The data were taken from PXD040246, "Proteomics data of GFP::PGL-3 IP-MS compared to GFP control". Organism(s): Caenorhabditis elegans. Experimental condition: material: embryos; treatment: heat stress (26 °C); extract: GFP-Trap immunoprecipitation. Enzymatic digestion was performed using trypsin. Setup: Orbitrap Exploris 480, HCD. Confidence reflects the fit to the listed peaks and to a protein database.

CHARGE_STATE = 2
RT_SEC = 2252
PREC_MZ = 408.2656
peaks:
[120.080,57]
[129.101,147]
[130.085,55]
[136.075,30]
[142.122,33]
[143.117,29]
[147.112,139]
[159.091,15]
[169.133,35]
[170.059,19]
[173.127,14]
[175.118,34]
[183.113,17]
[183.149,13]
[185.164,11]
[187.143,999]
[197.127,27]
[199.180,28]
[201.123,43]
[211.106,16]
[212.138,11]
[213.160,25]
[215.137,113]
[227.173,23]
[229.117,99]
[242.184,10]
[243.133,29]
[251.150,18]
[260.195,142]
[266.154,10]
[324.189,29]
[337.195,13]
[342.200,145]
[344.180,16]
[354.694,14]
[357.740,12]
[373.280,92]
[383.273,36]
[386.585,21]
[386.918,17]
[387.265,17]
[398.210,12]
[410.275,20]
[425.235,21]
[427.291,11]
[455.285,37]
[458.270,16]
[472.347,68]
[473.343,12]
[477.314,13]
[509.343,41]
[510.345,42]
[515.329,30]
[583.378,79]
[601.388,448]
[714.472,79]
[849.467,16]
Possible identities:
1. TIEVLLK (confidence 99%)
Chemical formula: C38H70N8O11; Theoretical neutral mass: 814.5164 Da; Error: +0.3 ppm; Matched intensity: 81%; Bonds covered: 6 of 6; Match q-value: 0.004; Taxon: Caenorhabditis elegans; Neutral mass: 814.517 Da; Stretches of unproven order: none
Fragment annotation:
y1-H2O: 129.10
y1-NH3: 130.09
y1: 147.11
int VL-CO: 185.16
a2: 187.14
b2-H2O: 197.13
int LL-CO: 199.18
int EV-CO: 201.12
int EV-H2O: 211.11
int VL: 213.16
b2: 215.14
int LL: 227.17
int EV: 229.12
y2-H2O: 242.18
int IE: 243.13
y2: 260.20
int IEV-H2O: 324.19
int IEV: 342.20
b3: 344.18
y6++: 357.74
y3: 373.28
b4-H2O: 425.24
int IEVL: 455.29
y4: 472.35
y5-H2O: 583.38
y5: 601.39
y6: 714.47